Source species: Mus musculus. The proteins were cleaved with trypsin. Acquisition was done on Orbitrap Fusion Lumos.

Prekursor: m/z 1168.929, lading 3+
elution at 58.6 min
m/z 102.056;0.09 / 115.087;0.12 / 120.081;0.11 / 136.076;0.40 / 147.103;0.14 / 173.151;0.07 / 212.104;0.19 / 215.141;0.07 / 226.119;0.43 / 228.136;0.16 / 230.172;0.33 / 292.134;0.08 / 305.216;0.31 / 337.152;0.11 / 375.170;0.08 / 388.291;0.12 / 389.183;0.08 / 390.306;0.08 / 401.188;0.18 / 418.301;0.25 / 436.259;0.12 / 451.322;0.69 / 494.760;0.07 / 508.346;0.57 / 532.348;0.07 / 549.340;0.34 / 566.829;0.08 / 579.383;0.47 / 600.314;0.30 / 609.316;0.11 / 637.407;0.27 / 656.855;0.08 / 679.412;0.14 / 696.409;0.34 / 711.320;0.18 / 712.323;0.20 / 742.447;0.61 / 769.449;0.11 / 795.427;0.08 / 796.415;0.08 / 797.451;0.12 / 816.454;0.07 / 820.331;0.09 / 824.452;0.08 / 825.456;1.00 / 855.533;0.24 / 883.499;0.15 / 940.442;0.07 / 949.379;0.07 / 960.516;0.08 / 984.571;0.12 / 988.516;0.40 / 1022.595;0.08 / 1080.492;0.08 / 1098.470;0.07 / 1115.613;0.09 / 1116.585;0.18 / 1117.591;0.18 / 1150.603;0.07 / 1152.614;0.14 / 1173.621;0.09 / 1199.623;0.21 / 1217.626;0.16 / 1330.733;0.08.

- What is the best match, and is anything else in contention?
  [+304.2071]-LMFEYQTLLEEPQYGENMEIYAGK[+304.2071]
Probability: 99%
Alternative assignments: nothing close

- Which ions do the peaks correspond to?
  y1 (451.322) | y2 (508.346) | y3 (579.383) | y4 (742.447) | y5 (855.533) | y6 (984.571) | y7 (1115.613) | b1 (418.301) | b2 (549.340) | b3 (696.409) | b4 (825.456) | b5 (988.516) | b6 (1116.585) | b7 (1217.626) | b7-H2O (1199.623) | a1 (390.306) | int. TL (215.141) | int. PQ (226.119) | int. PQY (389.183) | imm E (102.056) | imm F (120.081) | imm Y (136.076) | whole tag (305.216) | b6 13C (1117.591)

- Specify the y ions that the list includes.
  y1, y2, y3, y4, y5, y6 and y7.

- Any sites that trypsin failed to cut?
  Missed cleavages: none.